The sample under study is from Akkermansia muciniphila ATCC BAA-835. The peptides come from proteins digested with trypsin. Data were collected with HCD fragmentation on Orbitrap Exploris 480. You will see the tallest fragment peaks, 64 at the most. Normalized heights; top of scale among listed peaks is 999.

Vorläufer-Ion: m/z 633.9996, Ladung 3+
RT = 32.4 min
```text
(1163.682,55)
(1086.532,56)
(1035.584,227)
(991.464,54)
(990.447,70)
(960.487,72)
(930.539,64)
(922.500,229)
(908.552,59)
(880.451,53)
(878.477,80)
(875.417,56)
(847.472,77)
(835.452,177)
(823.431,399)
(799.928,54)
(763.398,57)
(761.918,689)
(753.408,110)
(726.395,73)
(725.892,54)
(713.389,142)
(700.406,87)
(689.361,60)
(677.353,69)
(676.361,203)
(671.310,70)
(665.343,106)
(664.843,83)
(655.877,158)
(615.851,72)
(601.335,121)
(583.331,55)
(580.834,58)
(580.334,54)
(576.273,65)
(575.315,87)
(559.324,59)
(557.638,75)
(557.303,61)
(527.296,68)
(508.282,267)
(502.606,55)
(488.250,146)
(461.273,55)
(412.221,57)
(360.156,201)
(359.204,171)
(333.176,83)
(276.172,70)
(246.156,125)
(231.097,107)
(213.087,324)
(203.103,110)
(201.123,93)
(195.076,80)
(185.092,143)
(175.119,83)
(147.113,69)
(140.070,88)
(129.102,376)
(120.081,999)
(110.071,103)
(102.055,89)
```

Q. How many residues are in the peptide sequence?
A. Peptide length = 16 residues.

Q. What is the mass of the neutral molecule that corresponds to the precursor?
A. That works out to 1898.977 Da: (m/z − 1.00728) × 3.

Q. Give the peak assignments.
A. 147.113 y1 +K | 333.176 y3 +GE | 461.273 y4 +K | 575.315 y5 +N | 676.361 y6 +T | 823.431 y7 +F | 412.221 y7^2+ | 922.500 y8 +V | 1035.584 y9 +L | 1163.682 y10 +K | 655.877 y11^2+ +F | 713.389 y12^2+ +D | 761.918 y13^2+ +P | 508.282 y13^3+ | 835.452 y14^2+ +F | 231.097 b2 +ET | 129.102 y1-18 | 557.303 y5-18 | 753.408 y13-17^2+ | 213.087 b2-18 | 360.156 b3-18 | 960.487 b8-18 | 102.055 a1 | 203.103 a2 | 276.172 internal FK | 488.250 internal PDFK | 601.335 internal PDFKL | 700.406 internal PDFKLV | 120.081 immonium F

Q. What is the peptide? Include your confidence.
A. ETFPDFKLVFTNKGEK
Estimated confidence: 99%
Other possibilities: none
Likely co-fragmented peptide: EVLMRVDFNVPLKDGEITNDAR/4 at m/z 633.58, with 175.119 y1 | 246.156 y2 | 576.273 y5 | 689.361 y6 | 875.417 y8 | 990.447 y9